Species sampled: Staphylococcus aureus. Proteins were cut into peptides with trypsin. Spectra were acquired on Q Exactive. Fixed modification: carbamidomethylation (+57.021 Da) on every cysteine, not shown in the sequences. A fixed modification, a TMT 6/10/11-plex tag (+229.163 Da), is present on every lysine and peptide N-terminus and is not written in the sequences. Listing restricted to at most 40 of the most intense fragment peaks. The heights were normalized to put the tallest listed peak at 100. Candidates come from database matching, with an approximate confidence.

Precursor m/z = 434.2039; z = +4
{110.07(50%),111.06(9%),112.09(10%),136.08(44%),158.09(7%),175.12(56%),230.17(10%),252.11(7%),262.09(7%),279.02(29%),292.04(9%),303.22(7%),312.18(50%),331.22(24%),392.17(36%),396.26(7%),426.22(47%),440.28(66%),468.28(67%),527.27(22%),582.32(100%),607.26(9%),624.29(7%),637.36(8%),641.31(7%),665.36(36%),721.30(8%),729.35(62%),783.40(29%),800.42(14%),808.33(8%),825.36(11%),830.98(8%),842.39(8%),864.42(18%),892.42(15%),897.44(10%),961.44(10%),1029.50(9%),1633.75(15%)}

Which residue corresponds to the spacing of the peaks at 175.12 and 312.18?
Taking the difference yields 137.06, in agreement with histidine (H), residue mass 137.06.

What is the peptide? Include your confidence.
THNM[Oxidation]YSNNTNHR
Estimated probability: 0.99

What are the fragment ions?
582.32 [b3], 468.28 [b2], 440.28 [a2], 729.35 [b4], 175.12 [y1], 312.18 [y2], 110.07 [imm H], 426.22 [y3], 136.08 [imm Y], 665.36 [b4-CH4SO], 331.22 [b1], 527.27 [y4], 864.42 [a5], 892.42 [b5], 825.36 [y7-NH3], 112.09 [imm R-NH3], 230.17 [whole tag], 961.44 [b6-H2O], 1029.50 [b7-CH4SO], 842.39 [y7], 252.11 [internal HN], 262.09 [internal NM[Oxidation]], 641.31 [y5], 158.09 [y1-NH3], 303.22 [a1], 624.29 [y5-NH3]

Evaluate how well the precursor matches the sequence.
By calculation the m/z is 434.2048, which means an error of -2.2 ppm.

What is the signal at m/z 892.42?
m/z 892.42 corresponds to b5, i.e. the first 5 residues (THNMY), charge 1+.

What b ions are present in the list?
b1, b2, b3, b4 and b5.

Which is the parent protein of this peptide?
SpoIIIE family cell division protein (sftA, A0AB72YSG8), residues 157 to 168 (shared; other genes: 10).